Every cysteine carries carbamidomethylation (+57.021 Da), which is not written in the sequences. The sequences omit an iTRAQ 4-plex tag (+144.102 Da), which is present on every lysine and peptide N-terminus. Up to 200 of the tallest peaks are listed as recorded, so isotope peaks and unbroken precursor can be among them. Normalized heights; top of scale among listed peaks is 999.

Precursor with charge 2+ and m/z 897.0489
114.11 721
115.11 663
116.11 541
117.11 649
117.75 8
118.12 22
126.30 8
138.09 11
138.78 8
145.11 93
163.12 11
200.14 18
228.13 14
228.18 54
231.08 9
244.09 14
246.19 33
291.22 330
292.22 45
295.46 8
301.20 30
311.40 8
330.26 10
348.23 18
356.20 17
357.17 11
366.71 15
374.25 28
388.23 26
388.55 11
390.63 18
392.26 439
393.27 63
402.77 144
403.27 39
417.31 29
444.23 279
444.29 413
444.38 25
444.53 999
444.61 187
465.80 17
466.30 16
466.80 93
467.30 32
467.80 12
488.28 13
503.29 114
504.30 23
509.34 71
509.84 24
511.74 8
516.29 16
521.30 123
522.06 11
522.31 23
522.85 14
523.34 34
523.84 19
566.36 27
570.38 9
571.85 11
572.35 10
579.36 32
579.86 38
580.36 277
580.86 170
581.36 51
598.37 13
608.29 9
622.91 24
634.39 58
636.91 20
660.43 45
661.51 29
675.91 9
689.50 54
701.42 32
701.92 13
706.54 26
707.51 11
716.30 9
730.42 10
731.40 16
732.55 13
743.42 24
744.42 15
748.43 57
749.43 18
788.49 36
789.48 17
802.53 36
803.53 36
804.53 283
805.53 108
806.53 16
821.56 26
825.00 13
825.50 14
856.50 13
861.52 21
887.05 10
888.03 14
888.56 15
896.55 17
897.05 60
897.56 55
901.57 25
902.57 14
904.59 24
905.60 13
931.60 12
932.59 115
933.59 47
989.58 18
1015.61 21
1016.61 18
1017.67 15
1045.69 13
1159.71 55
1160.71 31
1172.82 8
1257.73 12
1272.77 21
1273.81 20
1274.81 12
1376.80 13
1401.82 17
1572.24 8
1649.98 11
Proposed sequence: KKDQINIETK [99%]
Modifications: only the fixed ones; Intensity explained: 63%; Protein: Regulator of nonsense transcripts 2 (UPF2, Q9HAU5); Residues: 654-663; Organism: Homo sapiens; Measured neutral mass: 1792.083 Da
Fragment annotation: reporter at 114.11, reporter at 115.11, reporter at 117.11, reporter at 116.11, y2 at 392.26, y1 at 291.22, b3 at 804.53, b6 2+ at 580.36, b6 2+ 13C at 580.86, y3 at 521.30, b4 at 932.59, y3-H2O at 503.29, b3 13C at 805.53, cleaved tag at 145.11, y2 13C at 393.27, parent 2+ at 897.05, y4 at 634.39, y5 at 748.43, parent 2+ 13C at 897.56, b6 at 1159.71, b2 at 689.50, b6 2+ 13C2 at 581.36, b4 13C at 933.59, y1 13C at 292.22, b5 2+ at 523.34, b8 2+ at 701.42, b6 13C at 1160.71, a2 at 661.51, b1 at 417.31, y2-H2O at 374.25, int. KD at 388.23, a4 at 904.59, y3-H2O 13C at 504.30, y3 13C at 522.31, reporter 13C at 118.12, y6 at 861.52, b7 2+ at 636.91, b5 2+ 13C at 523.84, y7 at 989.58, int. IN-CO at 200.14, y5 13C at 749.43, int. QIN at 356.20, b3 13C2 at 806.53, int. KDQ at 516.29, y5-NH3 at 731.40, int. DQ at 244.09, int. IN at 228.13, y9 at 1376.80, b8 2+ 13C at 701.92, a4 13C at 905.60, b6-NH3 2+ at 571.85, int. DQI at 357.17, y5-H2O at 730.42, b6-NH3 2+ 13C at 572.35

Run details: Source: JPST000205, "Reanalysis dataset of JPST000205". Sample: Homo sapiens. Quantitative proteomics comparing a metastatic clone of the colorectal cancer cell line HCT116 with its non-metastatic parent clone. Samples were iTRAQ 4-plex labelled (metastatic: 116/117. Experimental condition: strain: HCT116; material: cells; health: colorectal cancer; itraq mix: metastatic clone (116, 117) vs non-metastatic parent clone (114, 115). The proteins were cleaved with trypsin. Instrument for these spectra: LTQ Orbitrap Velos.